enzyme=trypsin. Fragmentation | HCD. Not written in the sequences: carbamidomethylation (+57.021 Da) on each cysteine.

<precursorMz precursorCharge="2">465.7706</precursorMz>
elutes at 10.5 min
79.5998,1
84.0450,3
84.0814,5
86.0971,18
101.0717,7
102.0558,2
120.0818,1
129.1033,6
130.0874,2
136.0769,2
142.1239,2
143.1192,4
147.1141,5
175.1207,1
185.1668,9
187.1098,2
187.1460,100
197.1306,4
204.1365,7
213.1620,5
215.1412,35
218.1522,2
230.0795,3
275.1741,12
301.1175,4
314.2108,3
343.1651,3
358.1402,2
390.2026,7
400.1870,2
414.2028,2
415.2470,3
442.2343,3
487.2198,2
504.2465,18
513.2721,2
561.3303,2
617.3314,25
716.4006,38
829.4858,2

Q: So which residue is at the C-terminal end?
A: Lysine (K).

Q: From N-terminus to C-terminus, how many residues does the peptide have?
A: Its length is 9 residues.

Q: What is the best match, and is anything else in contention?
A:
1. TLVINDAGK, probability 0.99

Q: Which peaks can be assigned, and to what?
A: 84.0814 is Imm-K-NH3, 86.0971 is Imm-L/I, 129.1033 is y1-H2O, 130.0874 is y1-NH3, 147.1141 is y1, 185.1668 is internal-LV-CO, 187.1098 is y2-NH3, 187.1460 is a2, 197.1306 is b2-H2O, 204.1365 is y2, 213.1620 is internal-LV, 215.1412 is b2, 230.0795 is internal-ND, 275.1741 is y3, 301.1175 is internal-NDA, 314.2108 is b3, 343.1651 is internal-IND, 358.1402 is internal-NDAG, 390.2026 is y4, 414.2028 is internal-INDA, 415.2470 is y8++, 442.2343 is internal-VIND, 487.2198 is y5-NH3, 504.2465 is y5, 617.3314 is y6, 716.4006 is y7, 829.4858 is y8

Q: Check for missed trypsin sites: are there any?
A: Count: 0.

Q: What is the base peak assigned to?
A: mz=187.1460; ion=a2; description=the first 2 residues (TL), charge 1+, minus CO